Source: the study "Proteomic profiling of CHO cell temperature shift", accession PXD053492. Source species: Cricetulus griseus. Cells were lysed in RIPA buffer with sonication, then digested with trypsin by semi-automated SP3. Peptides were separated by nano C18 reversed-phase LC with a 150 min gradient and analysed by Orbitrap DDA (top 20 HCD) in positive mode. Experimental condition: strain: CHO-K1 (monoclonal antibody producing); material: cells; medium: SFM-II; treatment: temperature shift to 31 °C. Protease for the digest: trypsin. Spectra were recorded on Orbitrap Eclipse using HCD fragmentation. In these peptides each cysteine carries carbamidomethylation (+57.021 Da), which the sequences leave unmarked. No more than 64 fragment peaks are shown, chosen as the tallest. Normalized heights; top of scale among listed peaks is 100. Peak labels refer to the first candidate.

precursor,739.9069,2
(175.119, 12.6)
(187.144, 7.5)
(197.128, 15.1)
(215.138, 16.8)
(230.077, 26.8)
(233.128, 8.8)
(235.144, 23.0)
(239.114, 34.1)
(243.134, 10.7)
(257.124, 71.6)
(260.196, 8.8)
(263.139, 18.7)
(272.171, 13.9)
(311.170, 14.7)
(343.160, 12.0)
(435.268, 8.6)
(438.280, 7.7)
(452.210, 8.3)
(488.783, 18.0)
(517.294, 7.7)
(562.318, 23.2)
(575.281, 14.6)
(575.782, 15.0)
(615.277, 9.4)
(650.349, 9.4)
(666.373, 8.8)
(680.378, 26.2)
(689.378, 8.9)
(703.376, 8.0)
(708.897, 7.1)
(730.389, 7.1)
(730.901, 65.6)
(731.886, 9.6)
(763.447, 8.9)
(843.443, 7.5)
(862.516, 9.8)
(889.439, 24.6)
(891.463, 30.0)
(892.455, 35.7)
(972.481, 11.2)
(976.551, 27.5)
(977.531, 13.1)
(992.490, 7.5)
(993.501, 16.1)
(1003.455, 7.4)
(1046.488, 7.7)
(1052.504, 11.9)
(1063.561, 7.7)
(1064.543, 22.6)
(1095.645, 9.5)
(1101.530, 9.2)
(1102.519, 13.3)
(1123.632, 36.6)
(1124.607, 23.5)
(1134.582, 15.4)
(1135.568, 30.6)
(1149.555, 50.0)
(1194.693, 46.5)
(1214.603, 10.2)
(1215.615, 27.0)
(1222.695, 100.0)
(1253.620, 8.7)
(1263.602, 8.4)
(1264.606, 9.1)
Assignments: 1222.70: b11; 257.12: y2; 730.90: parent-H2O²⁺; 1194.69: a11; 1123.63: b10; 239.11: y2-H2O; 976.55: b9; 680.38: b12²⁺; 562.32: b10²⁺; 488.78: b9²⁺; 862.52: b8; 763.45: b7; 438.28: b4
Best hit: APIRPDIVNFVHT
Chance of being right: 99%
Molecular formula: C68H107N19O18
Theoretical neutral mass: 1477.8041 Da
Precursor mass error: -3.3 ppm
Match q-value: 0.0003
Peptide ends: one end was not made by the enzyme